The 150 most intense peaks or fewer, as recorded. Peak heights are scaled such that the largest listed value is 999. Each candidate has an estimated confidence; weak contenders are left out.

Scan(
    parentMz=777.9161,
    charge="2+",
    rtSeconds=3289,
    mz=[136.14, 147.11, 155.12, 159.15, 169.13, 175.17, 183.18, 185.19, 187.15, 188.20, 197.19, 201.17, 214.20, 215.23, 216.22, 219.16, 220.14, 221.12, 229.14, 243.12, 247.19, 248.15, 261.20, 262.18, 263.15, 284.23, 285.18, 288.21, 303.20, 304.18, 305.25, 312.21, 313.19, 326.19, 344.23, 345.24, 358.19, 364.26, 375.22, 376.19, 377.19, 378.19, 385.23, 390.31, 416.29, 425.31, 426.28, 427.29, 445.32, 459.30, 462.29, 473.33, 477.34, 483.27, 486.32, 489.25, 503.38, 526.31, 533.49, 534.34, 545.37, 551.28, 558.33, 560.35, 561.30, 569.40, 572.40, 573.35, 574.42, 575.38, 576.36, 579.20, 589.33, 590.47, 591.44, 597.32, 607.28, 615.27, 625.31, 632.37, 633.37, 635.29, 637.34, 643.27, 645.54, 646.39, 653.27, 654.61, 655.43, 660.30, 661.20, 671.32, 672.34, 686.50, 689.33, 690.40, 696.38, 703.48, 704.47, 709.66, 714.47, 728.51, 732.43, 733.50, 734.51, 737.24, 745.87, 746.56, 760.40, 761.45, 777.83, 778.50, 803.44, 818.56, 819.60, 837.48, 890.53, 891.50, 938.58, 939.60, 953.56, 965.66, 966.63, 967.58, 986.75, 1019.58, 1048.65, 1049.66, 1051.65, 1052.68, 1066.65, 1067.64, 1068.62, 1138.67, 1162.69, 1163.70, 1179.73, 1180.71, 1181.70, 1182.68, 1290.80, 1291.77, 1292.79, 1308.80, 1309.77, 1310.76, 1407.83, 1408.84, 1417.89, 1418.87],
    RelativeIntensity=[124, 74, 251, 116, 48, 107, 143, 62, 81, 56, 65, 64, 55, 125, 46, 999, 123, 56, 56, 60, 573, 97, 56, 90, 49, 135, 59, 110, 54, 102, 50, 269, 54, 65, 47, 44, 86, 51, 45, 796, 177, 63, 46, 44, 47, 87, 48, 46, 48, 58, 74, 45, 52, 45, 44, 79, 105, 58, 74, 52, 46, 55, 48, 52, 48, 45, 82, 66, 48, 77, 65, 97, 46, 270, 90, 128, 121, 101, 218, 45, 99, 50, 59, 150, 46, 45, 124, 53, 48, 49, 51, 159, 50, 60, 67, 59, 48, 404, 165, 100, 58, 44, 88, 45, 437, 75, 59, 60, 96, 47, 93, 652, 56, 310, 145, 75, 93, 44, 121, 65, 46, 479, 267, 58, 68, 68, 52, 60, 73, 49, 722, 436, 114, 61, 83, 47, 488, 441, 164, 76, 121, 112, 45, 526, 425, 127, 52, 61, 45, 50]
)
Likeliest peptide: M[Oxidation]VELTFDLSSLRK
Reliability: 99%
Molecular formula: C68H115N17O22S | Matched intensity: 47% | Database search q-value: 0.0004
Fragment ions:
y1 147.11
a2 219.16
b2-H2O 229.14
b2 247.19
y2 303.20
b3-H2O 358.19
b3 376.19
b3 isotope 377.19
y3 416.29
b4 489.25
y4 503.38
b5-H2O or y5-H2O 572.40
y5 590.47
y5 isotope 591.44
y6-NH3 686.50
y6 703.48
y7 818.56
y7 isotope 819.60
y8 965.66
y8 isotope 966.63
y9-H2O 1048.65
y9-NH3 1049.66
y9 1066.65
y9 isotope 1067.64
y10-NH3 1162.69
y10-NH3 isotope 1163.70
y10 1179.73
y10 isotope 1180.71
y11-H2O 1290.80
y11 1308.80
y11 isotope 1309.77
y12 1407.83
b12 1408.84

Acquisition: The sample was sourced from Trypanosoma brucei. The sample: strain: procyclic form 29-13; material: mitochondrial extract; extract: streptavidin pulldown of biotinylated proteins; genotype: RESC8-TurboID, RESC14 RNAi. The sample was digested using trypsin. The spectra come from Orbitrap Fusion Lumos, and fragmentation was by HCD. Fragment tolerance: 0.5 m/z.